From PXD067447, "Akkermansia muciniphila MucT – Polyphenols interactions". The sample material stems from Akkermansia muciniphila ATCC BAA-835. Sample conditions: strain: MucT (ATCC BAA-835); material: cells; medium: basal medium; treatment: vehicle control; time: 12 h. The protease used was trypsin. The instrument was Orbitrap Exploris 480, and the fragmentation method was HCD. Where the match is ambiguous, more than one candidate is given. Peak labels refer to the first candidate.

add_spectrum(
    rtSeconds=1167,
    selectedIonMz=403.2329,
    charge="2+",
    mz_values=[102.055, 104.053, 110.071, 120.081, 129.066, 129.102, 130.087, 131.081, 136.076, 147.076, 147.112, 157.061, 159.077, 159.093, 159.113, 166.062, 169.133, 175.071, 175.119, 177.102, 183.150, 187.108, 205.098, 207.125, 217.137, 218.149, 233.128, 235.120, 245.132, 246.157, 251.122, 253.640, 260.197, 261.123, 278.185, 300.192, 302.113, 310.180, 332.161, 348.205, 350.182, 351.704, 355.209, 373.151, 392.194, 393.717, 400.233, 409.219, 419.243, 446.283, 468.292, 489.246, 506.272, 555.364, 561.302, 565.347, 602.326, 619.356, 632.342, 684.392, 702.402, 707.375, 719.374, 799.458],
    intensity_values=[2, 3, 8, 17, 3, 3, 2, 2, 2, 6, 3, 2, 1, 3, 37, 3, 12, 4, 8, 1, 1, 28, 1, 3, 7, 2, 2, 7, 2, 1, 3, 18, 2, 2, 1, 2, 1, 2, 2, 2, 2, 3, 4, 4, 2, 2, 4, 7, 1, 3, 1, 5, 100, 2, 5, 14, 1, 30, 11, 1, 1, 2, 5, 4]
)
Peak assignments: 175.119: y1, 246.157: y2, 409.219: y3, 506.272: y4, 253.640: y4²⁺, 619.356: y5, 310.180: y5²⁺, 187.108: b2, 300.192: b3, 392.194: y3-NH3, 489.246: y4-NH3, 602.326: y5-NH3, 159.113: a2, 233.128: internal-PY-CO, 261.123: internal-PY, 332.161: internal-PYA, 136.076: immonium Y
Top candidate: SVIPYAR
Estimated confidence: 0.99
Mods: none
Precursor error: +2.3 ppm
Matched intensity: 59%
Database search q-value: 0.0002
Species: Akkermansia muciniphila
Measured neutral mass: 804.451 Da
Residues the ladder does not order: S1-V2